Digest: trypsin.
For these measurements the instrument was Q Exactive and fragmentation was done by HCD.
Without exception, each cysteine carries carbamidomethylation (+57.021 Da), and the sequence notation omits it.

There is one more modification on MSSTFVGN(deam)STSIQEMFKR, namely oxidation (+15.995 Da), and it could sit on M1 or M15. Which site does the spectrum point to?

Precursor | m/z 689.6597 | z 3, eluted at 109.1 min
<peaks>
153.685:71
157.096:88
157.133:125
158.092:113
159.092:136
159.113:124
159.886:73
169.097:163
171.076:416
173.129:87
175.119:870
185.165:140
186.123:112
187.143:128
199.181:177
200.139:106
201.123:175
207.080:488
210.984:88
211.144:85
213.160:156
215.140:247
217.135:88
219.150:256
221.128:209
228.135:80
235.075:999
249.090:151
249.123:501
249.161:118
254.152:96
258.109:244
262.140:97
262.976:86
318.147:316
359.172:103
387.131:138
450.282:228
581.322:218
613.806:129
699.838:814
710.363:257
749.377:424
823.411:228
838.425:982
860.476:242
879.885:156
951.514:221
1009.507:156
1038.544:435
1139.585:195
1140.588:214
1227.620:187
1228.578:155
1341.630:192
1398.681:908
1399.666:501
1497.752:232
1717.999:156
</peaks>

M1 bears the modification, and the peptide is M(ox)SSTFVGN(deam)STSIQEMFKR. The observation of b_2 at 235.075, y_6 at 838.425 and y_12 at 1398.681 is consistent with M1 and inconsistent with M15.

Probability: 95%
Peaks accounted for:
157.096,int. VG
158.092,y_1-NH3
171.076,b_2-CH4SO
173.129,int. SI-CO
175.119,y_1
201.123,int. SI
207.080,a_2
217.135,y_3-NH3²⁺
221.128,int. TF-CO
235.075,b_2
249.123,int. TF
258.109,b_3-CH4SO
450.282,y_3
581.322,y_4
613.806,y_10²⁺
699.838,y_12²⁺
710.363,y_5
749.377,y_13²⁺
838.425,y_6
951.514,y_7
1038.544,y_8
1139.585,y_9
1140.588,y_9+i
1341.630,y_11
1398.681,y_12
1497.752,y_13